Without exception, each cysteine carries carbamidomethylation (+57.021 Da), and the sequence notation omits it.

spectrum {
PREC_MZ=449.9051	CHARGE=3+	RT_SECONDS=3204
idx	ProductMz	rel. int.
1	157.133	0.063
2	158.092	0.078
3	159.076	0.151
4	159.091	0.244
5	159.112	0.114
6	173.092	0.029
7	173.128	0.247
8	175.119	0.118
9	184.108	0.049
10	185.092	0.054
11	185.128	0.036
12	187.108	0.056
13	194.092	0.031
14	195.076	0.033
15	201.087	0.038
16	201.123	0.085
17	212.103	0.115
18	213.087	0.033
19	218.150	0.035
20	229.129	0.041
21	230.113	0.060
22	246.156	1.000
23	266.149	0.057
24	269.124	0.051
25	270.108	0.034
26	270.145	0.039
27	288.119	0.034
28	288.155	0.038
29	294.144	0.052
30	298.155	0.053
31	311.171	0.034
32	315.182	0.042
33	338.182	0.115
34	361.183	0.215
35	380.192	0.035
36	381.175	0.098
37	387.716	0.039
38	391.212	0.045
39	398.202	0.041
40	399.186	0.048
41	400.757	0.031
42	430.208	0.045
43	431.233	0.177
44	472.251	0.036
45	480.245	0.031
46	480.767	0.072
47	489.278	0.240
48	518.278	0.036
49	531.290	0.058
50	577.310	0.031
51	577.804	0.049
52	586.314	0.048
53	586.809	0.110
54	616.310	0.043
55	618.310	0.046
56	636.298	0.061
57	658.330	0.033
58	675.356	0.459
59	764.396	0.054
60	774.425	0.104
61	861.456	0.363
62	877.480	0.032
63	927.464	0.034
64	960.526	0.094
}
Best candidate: GTQTVSVWKDAR (confidence 99%)
Bond coverage: 10 of 11
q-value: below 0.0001
Protein: D-xylose-binding periplasmic protein (xylF, Q5LV41)
Protein's organism: Ruegeria pomeroyi
Measured neutral mass: 1346.693 Da
Order taken from the database: G1-T2
Interpreted peaks:
- y1, 175.119
- y2, 246.156
- y3, 361.183
- y4, 489.278
- y5, 675.356
- y5++, 338.182
- y6, 774.425
- y6++, 387.716
- y7, 861.456
- y7++, 431.233
- y8, 960.526
- y8++, 480.767
- y9++, 531.290
- b2, 159.076
- y1-NH3, 158.092
- y2-NH3, 229.129
- y4-NH3, 472.251
- y5-NH3, 658.330
- y10-H2O++, 586.314
- y10-NH3++, 586.809
- b3-H2O, 269.124
- b3-NH3, 270.108
- int. VS-CO, 159.112
- int. TV-CO, 173.128
- int. VS, 187.108
- int. TV, 201.123
- int. TQ-H2O, 212.103
- int. TQ, 230.113
- int. TVS-H2O, 270.145
- int. TVS, 288.155
- int. WK, 315.182
- int. WKD, 430.208
- imm W, 159.091

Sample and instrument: The study covers Alteromonas macleodii and Ruegeria pomeroyi DSS-3. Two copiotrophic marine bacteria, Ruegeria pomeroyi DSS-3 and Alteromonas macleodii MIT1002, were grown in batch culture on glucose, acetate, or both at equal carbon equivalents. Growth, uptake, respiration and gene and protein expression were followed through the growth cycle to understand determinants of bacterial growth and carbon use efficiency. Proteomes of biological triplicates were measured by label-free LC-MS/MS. Sample details: strain: DSS-3; material: cells; medium: glucose + acetate. Protease for the digest: trypsin. For these measurements the instrument was Orbitrap Fusion.